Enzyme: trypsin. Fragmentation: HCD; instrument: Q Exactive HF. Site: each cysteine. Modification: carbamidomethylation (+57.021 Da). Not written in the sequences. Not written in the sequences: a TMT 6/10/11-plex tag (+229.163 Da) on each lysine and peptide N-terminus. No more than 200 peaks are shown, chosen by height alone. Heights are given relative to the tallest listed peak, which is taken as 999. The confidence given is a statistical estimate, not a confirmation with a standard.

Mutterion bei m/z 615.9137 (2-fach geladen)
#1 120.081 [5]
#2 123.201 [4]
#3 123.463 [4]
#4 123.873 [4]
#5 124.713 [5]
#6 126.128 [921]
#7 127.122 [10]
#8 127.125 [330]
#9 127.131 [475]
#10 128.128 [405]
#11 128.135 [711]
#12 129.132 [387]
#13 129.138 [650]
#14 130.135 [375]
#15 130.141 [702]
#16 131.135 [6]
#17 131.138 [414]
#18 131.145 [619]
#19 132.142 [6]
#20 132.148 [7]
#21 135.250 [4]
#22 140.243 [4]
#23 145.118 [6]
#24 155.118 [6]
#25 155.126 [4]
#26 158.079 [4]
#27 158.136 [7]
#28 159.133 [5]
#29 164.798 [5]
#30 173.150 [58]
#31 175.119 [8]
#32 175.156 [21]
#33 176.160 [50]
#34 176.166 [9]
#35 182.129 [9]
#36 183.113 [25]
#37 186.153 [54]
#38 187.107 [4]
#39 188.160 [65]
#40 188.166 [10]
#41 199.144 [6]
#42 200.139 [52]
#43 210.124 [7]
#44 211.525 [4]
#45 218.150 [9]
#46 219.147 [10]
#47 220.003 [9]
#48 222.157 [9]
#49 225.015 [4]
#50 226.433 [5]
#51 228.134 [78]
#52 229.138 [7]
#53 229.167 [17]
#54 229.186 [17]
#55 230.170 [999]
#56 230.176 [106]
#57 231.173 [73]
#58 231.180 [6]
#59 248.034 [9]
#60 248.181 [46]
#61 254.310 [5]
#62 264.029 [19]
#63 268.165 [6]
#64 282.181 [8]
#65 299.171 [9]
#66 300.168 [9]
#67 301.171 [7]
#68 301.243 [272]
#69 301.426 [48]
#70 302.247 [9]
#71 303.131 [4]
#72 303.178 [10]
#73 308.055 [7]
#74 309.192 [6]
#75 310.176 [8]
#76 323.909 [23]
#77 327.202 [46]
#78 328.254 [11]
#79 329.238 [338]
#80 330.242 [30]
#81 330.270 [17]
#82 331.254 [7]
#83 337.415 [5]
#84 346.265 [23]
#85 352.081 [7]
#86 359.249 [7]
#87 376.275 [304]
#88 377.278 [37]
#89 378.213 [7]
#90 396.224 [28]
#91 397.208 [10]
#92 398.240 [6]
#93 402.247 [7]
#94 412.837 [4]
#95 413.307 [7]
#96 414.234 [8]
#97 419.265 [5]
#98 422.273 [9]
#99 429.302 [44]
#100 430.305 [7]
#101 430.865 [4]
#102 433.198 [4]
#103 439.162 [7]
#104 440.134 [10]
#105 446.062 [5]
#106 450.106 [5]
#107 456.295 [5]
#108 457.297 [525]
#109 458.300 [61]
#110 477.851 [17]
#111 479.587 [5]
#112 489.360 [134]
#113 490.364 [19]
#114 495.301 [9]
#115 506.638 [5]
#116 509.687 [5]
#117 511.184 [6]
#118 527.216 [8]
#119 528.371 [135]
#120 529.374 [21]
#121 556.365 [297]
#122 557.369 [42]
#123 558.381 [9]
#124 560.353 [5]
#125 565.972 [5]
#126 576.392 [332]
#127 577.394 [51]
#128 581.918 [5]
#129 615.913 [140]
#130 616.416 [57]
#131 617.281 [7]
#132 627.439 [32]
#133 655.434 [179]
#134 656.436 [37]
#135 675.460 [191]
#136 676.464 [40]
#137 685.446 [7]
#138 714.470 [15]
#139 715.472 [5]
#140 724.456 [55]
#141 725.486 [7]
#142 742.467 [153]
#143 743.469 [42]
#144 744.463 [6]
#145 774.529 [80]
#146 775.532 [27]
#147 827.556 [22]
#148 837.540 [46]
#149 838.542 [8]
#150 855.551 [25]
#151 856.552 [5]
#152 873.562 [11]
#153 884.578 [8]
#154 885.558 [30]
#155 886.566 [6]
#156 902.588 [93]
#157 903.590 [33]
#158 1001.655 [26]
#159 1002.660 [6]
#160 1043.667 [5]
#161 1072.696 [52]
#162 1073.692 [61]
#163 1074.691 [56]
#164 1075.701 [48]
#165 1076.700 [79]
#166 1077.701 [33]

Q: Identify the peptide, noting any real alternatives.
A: VQVVSIK
Est. probability: 99%
Alternative assignments: none close

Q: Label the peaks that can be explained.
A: {"230.170": "cleaved tag", "126.128": "tag reporter", "128.135": "tag reporter", "130.141": "tag reporter", "129.138": "tag reporter", "131.145": "tag reporter", "457.297": "b2", "127.131": "tag reporter", "131.138": "tag reporter", "128.128": "tag reporter", "129.132": "tag reporter", "130.135": "tag reporter", "329.238": "b1", "576.392": "y3", "127.125": "tag reporter", "376.275": "y1", "556.365": "b3", "301.243": "a1", "675.460": "y4", "655.434": "b4", "742.467": "b5", "615.913": "parent++", "528.371": "a3", "489.360": "y2", "902.588": "y6", "774.529": "y5", "228.134": "internal QV", "231.173": "cleaved tag M+1", "458.300": "b2 M+1", "616.416": "parent++ M+1", "724.456": "b5-H2O", "200.139": "internal QV-CO", "577.394": "y3 M+1", "837.540": "b6-H2O", "327.202": "internal QVV", "429.302": "a2", "557.369": "b3 M+1", "743.469": "b5 M+1", "676.464": "y4 M+1", "656.436": "b4 M+1", "377.278": "y1 M+1", "903.590": "y6 M+1", "627.439": "a4", "330.242": "b1 M+1", "885.558": "y6-NH3", "775.532": "y5 M+1", "855.551": "b6", "827.556": "a6", "529.374": "a3 M+1", "490.364": "y2 M+1", "714.470": "a5", "127.122": "tag reporter", "302.247": "a1 M+1", "558.381": "y3-H2O", "884.578": "y6-H2O", "414.234": "internal QVVS", "838.542": "b6-H2O M+1", "430.305": "a2 M+1", "229.138": "internal QV M+1", "132.148": "tag reporter M+1", "359.249": "y1-NH3", "131.135": "tag reporter", "199.144": "internal VV", "886.566": "y6-NH3 M+1", "132.142": "tag reporter M+1", "715.472": "a5 M+1", "856.552": "b6 M+1", "187.107": "internal VS"}

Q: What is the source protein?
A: Guanine nucleotide-binding protein subunit alpha-13 (Gna13, P27601), residues 300 to 306.